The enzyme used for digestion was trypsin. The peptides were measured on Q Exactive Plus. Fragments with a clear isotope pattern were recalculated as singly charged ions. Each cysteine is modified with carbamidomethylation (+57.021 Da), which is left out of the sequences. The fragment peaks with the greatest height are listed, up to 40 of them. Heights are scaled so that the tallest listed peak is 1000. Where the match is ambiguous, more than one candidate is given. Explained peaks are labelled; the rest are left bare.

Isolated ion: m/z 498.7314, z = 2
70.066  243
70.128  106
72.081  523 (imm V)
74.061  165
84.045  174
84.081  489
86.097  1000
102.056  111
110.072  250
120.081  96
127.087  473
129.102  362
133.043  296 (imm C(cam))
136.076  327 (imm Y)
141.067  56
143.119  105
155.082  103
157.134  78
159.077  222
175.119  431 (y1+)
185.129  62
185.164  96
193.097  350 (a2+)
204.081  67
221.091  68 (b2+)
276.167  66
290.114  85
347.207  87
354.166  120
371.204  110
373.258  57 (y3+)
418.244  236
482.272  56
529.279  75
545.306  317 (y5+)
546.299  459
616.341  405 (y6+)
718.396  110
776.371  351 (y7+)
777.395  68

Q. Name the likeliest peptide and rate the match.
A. GYCAGDVVR
Posterior probability: 99%
Runners-up: none found

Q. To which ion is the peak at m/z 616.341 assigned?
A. m/z 616.341 is labelled y6+, which refers to the last 6 residues (AGDVVR), charge 1+.

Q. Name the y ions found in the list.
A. y1, y3, y5, y6 and y7.

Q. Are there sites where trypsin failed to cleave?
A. The peptide contains none.

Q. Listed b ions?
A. b2.